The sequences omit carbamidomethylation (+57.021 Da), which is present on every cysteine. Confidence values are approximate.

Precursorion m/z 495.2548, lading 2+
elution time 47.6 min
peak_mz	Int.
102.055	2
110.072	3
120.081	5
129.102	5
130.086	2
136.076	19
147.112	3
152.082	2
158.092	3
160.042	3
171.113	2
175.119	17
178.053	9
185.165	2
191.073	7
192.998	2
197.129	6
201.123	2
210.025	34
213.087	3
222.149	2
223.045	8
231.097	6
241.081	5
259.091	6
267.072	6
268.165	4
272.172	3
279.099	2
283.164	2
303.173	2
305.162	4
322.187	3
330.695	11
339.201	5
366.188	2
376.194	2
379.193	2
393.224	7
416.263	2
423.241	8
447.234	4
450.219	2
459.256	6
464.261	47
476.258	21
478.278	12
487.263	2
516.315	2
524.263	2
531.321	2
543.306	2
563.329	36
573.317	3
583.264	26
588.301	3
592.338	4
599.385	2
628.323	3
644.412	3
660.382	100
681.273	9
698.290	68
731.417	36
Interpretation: EEAPVAAFR (99%)
PTMs: none | Monoisotopic mass: 988.4978 Da | Precursor error: -2.8 ppm | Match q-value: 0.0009 | Observed mass: 988.495 Da | Residues whose order the peaks leave open: none
Labelled peaks:
175.12 → y1 +R
322.19 → y2 +F
393.22 → y3 +A
464.26 → y4 +A
563.33 → y5 +V
660.38 → y6 +P
330.70 → y6^2
731.42 → y7 +A
259.09 → b2 +EE
158.09 → y1-17
305.16 → y2-17
376.19 → y3-17
447.23 → y4-17
241.08 → b2-18
102.06 → a1
231.10 → a2
171.11 → internal VA
197.13 → internal PV
268.17 → internal APV
339.20 → internal APVA
120.08 → imm. F

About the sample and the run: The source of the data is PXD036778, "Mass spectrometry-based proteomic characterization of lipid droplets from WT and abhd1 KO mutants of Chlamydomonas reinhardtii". Organism(s): Chlamydomonas reinhardtii. Sample conditions: material: isolated lipid droplets; treatment: nitrogen starvation; genotype: abhd1-1 knockout. The digest was prepared with trypsin. Recorded on Q Exactive HF.